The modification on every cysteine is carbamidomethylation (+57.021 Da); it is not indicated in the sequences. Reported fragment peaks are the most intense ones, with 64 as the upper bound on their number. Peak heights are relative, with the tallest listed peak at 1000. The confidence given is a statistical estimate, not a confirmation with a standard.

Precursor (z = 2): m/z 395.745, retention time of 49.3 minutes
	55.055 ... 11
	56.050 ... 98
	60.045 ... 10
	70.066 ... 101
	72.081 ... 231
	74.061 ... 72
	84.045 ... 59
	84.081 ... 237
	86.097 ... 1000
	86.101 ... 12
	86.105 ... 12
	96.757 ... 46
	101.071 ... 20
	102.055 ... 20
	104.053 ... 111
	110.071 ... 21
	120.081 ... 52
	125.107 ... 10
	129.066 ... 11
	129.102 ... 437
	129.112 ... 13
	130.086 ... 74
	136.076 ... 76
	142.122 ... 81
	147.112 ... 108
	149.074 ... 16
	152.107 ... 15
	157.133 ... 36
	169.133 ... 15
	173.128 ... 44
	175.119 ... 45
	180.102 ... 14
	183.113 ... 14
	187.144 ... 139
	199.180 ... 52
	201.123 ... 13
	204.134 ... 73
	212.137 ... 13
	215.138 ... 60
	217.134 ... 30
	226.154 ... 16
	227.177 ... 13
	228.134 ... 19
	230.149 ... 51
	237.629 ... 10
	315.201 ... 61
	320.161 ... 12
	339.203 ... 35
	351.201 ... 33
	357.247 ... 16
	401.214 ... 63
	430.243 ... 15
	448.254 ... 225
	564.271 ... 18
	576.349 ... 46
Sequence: LTKPFGK (0.99)
Modified residues: none
Calculated mass: 789.4749 Da
Matched intensity: 67%
Backbone bonds with an ion: 6 of 6
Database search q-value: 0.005
Protein match: Enoyl reductase (ER) domain-containing protein (TRIADDRAFT_13142, B3S5H8)
Protein positions: 226-232
Order taken from the database: none
Interpreted peaks: imm. P = 70.07, imm. T = 74.06, imm. K-NH3 = 84.08, imm. L/I = 86.10, imm. F = 120.08, y1-H2O = 129.10, y1-NH3 = 130.09, y1 = 147.11, a2 = 187.14, y2 = 204.13, internal-TK-H2O = 212.14, b2 = 215.14, internal-KP = 226.15, internal-TK = 230.15, y6 2+ = 339.20, y3 = 351.20, y4-H2O = 430.24, y4 = 448.25, y5 = 576.35

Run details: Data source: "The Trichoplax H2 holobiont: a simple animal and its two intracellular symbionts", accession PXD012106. The sample was sourced from Trichoplax sp. H2. Recorded for this sample: material: whole animals. The digesting enzyme was trypsin. Peptides were fragmented with HCD and the spectra were recorded on Q Exactive.